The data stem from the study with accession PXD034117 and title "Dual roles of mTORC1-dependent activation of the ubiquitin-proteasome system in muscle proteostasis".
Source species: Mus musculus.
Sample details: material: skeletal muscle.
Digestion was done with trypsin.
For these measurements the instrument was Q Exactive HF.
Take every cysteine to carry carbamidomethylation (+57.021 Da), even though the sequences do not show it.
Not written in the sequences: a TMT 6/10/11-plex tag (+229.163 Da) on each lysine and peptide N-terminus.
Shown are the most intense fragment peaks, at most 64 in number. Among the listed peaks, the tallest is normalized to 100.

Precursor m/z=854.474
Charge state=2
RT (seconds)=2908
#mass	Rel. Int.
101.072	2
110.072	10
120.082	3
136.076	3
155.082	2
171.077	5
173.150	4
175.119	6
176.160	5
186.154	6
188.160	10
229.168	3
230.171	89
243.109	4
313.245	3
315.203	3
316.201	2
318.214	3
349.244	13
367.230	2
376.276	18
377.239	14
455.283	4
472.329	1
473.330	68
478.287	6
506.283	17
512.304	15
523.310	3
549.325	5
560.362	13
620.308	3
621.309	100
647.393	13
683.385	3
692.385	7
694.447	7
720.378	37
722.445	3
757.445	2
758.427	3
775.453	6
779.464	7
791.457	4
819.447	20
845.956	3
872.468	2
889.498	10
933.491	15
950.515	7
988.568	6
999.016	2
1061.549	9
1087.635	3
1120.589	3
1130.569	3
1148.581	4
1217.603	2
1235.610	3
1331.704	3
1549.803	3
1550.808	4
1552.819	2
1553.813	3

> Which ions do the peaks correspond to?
{"101.07": "imm Q", "120.08": "imm F", "230.17": "cleaved tag", "243.11": "int(NQ)", "349.24": "a1", "376.28": "y1", "377.24": "b1", "473.33": "y2", "478.29": "a2", "506.28": "b2", "560.36": "y3", "621.31": "b3", "647.39": "y4", "692.39": "a4", "720.38": "b4", "757.45": "y5-18", "758.43": "y5-17", "775.45": "y5", "791.46": "a5", "819.45": "b5", "845.96": "parent-17(2+)", "872.47": "y6-17", "889.50": "y6", "933.49": "b6", "988.57": "y7", "1061.55": "b7", "1087.64": "y8", "1120.59": "a8", "1130.57": "b8-18", "1148.58": "b8", "1217.60": "b9-18", "1235.61": "b9", "1331.70": "y10"}

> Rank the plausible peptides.
FEDVVNQSSPK
Estimated confidence: 99%

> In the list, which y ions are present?
y1, y2, y3, y4, y5, y6, y7, y8 and y10.

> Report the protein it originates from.
Nucleolysin TIAR (Tial1, P70318), residues 210 to 220.